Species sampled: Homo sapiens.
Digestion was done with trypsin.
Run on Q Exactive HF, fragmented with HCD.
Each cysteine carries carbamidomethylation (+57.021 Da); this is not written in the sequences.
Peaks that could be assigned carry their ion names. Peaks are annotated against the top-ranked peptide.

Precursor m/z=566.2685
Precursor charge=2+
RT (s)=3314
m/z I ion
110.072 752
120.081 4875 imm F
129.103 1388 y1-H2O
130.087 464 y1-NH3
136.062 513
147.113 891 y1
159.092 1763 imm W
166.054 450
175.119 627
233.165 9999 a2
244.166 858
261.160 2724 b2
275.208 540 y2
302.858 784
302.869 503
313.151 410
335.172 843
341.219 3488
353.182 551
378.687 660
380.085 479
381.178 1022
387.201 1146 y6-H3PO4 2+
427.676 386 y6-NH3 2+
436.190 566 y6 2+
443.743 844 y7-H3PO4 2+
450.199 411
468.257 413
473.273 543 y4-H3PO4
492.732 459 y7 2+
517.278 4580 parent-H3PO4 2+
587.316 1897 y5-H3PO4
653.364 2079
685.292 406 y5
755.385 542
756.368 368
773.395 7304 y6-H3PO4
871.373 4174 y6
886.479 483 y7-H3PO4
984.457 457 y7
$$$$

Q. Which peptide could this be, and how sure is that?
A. FIWNS[+79.9663]EKK
Estimated probability: 0.99
Alternative assignments: n/a